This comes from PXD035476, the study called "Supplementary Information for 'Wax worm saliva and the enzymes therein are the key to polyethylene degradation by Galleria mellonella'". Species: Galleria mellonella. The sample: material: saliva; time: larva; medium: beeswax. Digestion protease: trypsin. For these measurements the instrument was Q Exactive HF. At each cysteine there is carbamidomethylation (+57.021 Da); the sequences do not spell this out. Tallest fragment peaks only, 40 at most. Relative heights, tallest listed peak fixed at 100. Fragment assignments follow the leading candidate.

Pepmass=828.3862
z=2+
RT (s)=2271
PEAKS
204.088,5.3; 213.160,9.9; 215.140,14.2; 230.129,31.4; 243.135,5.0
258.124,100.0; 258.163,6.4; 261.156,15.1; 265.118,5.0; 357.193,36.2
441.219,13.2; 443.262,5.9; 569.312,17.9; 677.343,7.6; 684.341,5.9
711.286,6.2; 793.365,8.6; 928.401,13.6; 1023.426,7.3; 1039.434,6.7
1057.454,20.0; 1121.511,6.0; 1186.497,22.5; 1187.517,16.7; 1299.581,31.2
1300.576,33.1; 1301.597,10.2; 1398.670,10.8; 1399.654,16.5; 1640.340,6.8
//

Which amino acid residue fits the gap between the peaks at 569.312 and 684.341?
The residue mass of aspartate (D) is 115.027, which matches the gap of 115.029.

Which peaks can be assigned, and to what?
y3 (441.219), y4 (569.312), y5 (684.341), y8 (1057.454), y9 (1186.497), y10 (1299.581), b2 (258.124), b3 (357.193), y8-H2O (1039.434), a2 (230.129), internal VL (213.160), internal LE-CO (215.140), internal LE (243.135), y10 13C (1300.576)

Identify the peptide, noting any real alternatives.
AWVLEEN[+0.9840]EDKYMK (confidence 0.95)